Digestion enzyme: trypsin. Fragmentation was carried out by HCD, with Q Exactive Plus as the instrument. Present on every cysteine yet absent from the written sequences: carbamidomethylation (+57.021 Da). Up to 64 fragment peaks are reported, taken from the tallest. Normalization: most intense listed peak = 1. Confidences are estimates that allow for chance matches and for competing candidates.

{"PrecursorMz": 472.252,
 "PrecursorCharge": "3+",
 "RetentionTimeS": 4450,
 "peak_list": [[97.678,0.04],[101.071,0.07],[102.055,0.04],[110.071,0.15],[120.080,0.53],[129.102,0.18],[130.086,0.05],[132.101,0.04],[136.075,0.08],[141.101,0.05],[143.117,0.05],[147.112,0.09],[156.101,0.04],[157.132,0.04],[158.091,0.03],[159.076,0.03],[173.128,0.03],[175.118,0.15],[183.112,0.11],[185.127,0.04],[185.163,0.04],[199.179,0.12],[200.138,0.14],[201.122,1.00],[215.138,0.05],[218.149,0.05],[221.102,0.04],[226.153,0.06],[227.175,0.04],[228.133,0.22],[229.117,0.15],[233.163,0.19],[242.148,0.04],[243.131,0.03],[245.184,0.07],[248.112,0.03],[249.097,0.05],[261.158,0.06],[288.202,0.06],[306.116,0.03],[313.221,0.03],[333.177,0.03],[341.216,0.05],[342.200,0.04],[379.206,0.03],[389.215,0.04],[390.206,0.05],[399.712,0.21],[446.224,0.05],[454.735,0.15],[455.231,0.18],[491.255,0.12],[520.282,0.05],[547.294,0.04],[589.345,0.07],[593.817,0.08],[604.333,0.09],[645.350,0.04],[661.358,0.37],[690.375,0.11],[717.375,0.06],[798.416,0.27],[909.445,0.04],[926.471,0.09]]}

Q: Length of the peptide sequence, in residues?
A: 12 amino acid residues.

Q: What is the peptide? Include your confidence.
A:
1) DLFIQHGLTTNR, probability 99%

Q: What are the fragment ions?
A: 201.122 [a2] | 120.080 [Imm-F] | 661.358 [y6] | 798.416 [y7] | 399.712 [y7++] | 233.163 [internal LF-CO] | 455.231 [y8-NH3++] | 454.735 [y8-H2O++] | 175.118 [y1] | 229.117 [b2] | 110.071 [Imm-H] | 491.255 [y4] | 604.333 [y5] | 926.471 [y8] | 593.817 [y10++] | 101.071 [Imm-Q] | 261.158 [internal LF] | 520.282 [y9++] | 390.206 [y3] | 215.138 [internal LT] | 909.445 [y8-NH3] | 242.148 [internal IQ] | 389.215 [internal FIQ] | 379.206 [internal IQH] | 158.091 [y1-NH3]